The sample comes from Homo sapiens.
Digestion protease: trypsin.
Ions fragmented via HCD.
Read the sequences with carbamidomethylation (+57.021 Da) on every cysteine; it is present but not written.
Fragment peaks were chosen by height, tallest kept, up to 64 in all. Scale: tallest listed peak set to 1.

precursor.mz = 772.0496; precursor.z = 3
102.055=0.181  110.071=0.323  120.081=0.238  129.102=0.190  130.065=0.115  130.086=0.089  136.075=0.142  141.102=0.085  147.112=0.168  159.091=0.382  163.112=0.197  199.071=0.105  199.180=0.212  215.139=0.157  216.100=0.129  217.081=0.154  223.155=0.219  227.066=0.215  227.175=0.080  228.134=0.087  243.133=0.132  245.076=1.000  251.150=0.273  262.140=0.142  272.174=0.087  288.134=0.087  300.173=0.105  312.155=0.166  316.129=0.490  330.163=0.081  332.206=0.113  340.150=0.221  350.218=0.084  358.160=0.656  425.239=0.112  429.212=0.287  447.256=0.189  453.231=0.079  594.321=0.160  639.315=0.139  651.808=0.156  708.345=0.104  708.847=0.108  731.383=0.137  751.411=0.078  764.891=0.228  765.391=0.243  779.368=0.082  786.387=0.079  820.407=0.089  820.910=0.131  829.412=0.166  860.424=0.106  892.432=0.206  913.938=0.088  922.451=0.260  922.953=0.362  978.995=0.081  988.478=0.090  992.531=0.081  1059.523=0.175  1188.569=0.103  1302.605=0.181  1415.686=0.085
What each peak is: 102.06 a1 | 110.07 immonium H | 120.08 immonium F | 129.10 y1-H2O | 130.09 y1-NH3 | 147.11 y1 | 159.09 immonium W | 199.18 int(LI-CO) | 215.14 int(EL-CO) | 217.08 a2 | 227.07 b2-H2O | 227.18 int(LI) | 228.13 int(LN) | 243.13 int(EL) | 245.08 b2 | 262.14 y2 | 272.17 int(IW-CO) | 288.13 int(WE-CO) | 300.17 int(IW) | 316.13 int(WE) | 330.16 a3 | 340.15 b3-H2O | 358.16 b3 | 429.21 int(IWE) | 447.26 y4 | 453.23 b4-H2O | 594.32 y5 | 639.32 b5-H2O | 651.81 y11^2+ | 708.35 y12^2+ | 708.85 y12^2+ isotope | 731.38 y6 | 764.89 y13^2+ | 765.39 y13^2+ isotope | 820.41 y14-H2O^2+ | 820.91 y14-H2O^2+ isotope | 829.41 y14^2+ | 860.42 y7 | 913.94 y15-NH3^2+ | 922.45 y15^2+ | 922.95 y15^2+ isotope | 979.00 y16^2+ | 988.48 y8 | 1059.52 y9 | 1188.57 y10 | 1302.61 y11 | 1415.69 y12
Assignment: EDLIWELLNQ(+0.98)AQEHFGKDK (0.80); or EDLIWELLN(+0.98)QAQEHFGKDK (0.20)
Same sequence; the site is what is uncertain.
From protein: Serotransferrin (TF, P02787)
Location: 279-297
Taxon: Homo sapiens
Precursor neutral mass: 2313.127 Da